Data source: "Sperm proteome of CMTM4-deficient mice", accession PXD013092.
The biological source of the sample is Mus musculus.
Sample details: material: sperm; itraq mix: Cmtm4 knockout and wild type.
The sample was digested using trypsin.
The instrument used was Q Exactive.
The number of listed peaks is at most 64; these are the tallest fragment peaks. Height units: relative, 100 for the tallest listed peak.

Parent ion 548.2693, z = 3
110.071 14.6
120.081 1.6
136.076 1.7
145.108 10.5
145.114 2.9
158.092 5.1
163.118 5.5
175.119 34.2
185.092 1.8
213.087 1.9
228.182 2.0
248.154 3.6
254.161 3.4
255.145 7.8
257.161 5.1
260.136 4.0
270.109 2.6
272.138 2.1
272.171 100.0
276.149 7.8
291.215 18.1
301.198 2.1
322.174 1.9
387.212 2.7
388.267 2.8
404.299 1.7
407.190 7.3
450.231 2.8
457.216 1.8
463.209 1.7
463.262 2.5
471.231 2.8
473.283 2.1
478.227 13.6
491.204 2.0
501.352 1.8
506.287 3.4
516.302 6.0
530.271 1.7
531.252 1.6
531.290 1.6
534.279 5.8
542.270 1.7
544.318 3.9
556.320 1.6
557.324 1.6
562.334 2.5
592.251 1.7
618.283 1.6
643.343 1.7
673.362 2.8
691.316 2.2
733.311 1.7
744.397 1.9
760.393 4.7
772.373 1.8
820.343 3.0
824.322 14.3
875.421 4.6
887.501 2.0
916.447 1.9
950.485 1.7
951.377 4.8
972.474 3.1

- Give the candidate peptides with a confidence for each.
  1) [+144.1021]-QNFHPDSEAAINR - highly likely, 90%

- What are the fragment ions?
  110.07  Imm-H
120.08  Imm-F
145.11  intact tag
158.09  y1-NH3
175.12  y1
272.14  y2-NH3
387.21  b2
473.28  y4
478.23  y9-NH3++
506.29  a3
534.28  b3
542.27  precursor-H2O+++
544.32  y5
673.36  y6
760.39  y7
875.42  y8
972.47  y9